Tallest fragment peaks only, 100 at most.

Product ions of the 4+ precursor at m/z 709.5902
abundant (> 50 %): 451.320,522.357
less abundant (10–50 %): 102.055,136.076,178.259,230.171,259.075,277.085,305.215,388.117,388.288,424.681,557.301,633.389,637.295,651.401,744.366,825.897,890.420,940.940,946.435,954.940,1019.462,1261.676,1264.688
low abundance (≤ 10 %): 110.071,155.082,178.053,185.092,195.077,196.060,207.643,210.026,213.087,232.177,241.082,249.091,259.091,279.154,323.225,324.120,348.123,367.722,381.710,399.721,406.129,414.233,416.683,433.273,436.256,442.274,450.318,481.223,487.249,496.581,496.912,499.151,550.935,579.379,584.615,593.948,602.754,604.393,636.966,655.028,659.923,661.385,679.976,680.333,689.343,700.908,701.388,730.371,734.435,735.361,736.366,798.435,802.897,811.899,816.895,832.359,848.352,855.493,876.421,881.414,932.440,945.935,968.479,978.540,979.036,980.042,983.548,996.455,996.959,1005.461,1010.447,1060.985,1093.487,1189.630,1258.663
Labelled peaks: none
Best candidate: no confident match

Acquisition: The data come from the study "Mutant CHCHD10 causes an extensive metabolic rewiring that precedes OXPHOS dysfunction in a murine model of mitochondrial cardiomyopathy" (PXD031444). Origin (species): Mus musculus. Sample conditions: material: heart. The sample was digested using trypsin. Fragmentation was carried out by HCD, with Orbitrap Fusion Lumos as the instrument.